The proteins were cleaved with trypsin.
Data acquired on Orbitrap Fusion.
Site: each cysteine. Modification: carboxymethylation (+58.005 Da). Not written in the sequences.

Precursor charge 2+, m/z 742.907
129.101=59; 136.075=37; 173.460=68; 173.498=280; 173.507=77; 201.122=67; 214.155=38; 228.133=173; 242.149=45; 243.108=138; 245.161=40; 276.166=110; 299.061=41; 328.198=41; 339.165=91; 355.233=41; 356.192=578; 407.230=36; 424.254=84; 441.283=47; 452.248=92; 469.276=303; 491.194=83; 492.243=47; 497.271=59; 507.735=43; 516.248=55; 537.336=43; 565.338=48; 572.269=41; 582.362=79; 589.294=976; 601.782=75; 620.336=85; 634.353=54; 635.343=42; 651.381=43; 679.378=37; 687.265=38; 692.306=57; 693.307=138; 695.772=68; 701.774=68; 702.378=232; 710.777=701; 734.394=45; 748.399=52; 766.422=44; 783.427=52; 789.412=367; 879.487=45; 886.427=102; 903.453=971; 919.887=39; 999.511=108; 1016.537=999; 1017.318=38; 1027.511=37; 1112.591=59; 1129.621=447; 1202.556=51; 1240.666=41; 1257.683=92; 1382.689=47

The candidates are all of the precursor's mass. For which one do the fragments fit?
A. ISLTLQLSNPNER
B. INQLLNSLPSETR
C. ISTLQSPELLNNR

The answer is B, INQLLNSLPSETR. Matched b and y ions: 1 for A, 14 for B and 1 for C.

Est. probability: 0.99
Assigned peaks:
1016.537,y9
589.294,y5
903.453,y8
356.192,b3
1129.621,y10
789.412,y7
469.276,b4
702.378,y6
228.133,b2
243.108,internal NQ
276.166,y2
999.511,y9-NH3
886.427,y8-NH3
1257.683,y11
452.248,b4-NH3
339.165,b3-NH3
620.336,y11-H2O++
582.362,b5
201.122,internal SL
1112.591,y10-NH3
783.427,b7
565.338,b5-NH3
441.283,a4
492.243,y4
242.149,internal QL
879.487,b8-NH3
734.394,precursor-NH3++
572.269,y5-NH3
328.198,a3
355.233,internal QLL
1240.666,y11-NH3
214.155,internal QL-CO
679.378,b6-NH3